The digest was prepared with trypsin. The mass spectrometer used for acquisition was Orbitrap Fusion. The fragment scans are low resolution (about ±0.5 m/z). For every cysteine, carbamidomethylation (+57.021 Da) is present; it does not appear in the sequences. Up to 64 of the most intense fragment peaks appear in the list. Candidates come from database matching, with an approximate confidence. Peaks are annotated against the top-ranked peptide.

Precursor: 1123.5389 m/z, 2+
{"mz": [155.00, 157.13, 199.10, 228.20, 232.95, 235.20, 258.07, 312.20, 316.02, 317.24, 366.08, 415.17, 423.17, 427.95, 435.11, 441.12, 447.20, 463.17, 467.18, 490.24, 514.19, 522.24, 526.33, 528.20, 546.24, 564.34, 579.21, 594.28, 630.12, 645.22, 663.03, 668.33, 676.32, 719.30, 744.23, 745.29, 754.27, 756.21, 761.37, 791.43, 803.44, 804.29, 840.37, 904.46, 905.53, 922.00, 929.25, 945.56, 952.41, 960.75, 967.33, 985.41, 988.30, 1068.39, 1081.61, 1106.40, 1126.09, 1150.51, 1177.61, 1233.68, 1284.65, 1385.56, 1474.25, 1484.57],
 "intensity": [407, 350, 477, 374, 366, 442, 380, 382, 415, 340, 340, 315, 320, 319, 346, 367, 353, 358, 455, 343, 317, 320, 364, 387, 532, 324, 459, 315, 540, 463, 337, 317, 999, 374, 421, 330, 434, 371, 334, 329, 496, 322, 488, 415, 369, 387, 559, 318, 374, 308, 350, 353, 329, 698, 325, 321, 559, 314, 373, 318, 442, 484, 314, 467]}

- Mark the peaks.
  * 490.24 = y4
* 676.32 = y6
* 791.43 = y7
* 1068.39 = y9
* 1284.65 = y11
* 1385.56 = y12
* 1484.57 = y13
* 447.20 = b4
* 645.22 = b6-H2O

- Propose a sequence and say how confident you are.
    VSFLDTVVTSEYNDGETIEK | 99%

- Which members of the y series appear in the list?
  y4, y6, y7, y9, y11, y12 and y13.

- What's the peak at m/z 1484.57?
  m/z 1484.57 is identified as y13, representing the last 13 residues (VTSEYNDGETIEK), charge 1+.

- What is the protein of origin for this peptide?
  HetZ-related protein 2 (Tery_0172, Q11A10), residues 206 to 225.

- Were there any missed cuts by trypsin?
  None.